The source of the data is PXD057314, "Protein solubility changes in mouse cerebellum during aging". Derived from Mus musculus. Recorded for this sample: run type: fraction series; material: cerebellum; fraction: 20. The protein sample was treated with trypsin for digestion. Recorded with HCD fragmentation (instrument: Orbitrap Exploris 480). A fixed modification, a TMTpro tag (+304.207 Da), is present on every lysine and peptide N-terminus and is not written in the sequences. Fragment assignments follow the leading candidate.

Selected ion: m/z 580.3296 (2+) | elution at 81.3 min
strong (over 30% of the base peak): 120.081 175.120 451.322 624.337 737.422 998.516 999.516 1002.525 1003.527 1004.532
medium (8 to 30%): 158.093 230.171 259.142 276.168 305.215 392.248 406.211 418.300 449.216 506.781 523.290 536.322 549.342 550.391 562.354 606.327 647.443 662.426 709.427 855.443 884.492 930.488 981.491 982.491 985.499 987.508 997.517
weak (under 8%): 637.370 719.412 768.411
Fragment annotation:
mz,ion
175.120,y1 +R
276.168,y2 +T
536.322,y4 +LF
637.370,y5 +T
768.411,y6 +M
392.248,b1 +S
523.290,b2 +M
624.337,b3 +T
737.422,b4 +L
884.492,b5 +F
158.093,y1-NH3
259.142,y2-NH3
406.211,y3-NH3
606.327,b3-H2O
719.412,b4-H2O
709.427,a4
120.081,imm F
305.215,intact tag
Match: SMTLFTR [0.99]
Share of listed intensity explained: 35%; Bonds covered: 6 of 6; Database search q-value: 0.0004; Protein: Thymocyte nuclear protein 1 (Thyn1, Q91YJ3); Organism: Mus musculus; Measured neutral mass: 1158.645 Da